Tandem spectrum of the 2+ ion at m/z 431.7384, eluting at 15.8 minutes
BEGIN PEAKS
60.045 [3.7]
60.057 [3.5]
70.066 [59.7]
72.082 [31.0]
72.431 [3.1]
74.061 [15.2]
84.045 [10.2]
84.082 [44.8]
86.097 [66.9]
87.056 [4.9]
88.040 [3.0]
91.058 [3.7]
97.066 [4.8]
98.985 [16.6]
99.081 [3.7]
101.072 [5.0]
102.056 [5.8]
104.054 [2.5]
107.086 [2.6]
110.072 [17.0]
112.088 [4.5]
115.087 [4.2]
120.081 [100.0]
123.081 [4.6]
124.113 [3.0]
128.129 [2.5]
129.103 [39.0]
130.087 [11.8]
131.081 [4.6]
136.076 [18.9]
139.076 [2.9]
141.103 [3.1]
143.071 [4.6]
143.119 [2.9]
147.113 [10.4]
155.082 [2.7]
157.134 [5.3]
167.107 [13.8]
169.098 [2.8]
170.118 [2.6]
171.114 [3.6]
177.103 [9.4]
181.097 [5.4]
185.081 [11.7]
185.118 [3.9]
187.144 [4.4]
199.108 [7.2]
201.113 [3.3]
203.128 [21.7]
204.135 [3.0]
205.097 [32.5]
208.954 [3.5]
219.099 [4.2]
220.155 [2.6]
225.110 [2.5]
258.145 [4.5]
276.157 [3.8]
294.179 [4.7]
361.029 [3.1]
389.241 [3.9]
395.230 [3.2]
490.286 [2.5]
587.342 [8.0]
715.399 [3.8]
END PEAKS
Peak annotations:
120.081: Imm-F
86.097: Imm-L/I
70.066: Imm-P
84.082: Imm-K-17
129.103: y1-18
205.097: b2
74.061: Imm-T
130.087: y1-17
147.113: y1
177.103: a2
587.342: y5
199.108: internal PT
181.097: internal PT-18
258.145: y2-18
389.241: y3
715.399: y7
276.157: y2
171.114: internal PT-28
141.103: internal AP-28
169.098: internal AP
490.286: y4
Matches:
- FGAPTIT[+27.9949]K: 0.75
Neutral mass: 861.462 Da

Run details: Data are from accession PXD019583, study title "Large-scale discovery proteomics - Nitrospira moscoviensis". Species sampled: Nitrospira moscoviensis. Experimental condition: strain: M-1; genome: NZ_CP011801.1; material: cells; medium: NOB mineral salts medium with nitrite; setting: membrane bioreactor, steady state; extract: membrane protein fraction (DDM solubilised). Digestion protease: trypsin. Instrument used: Q Exactive.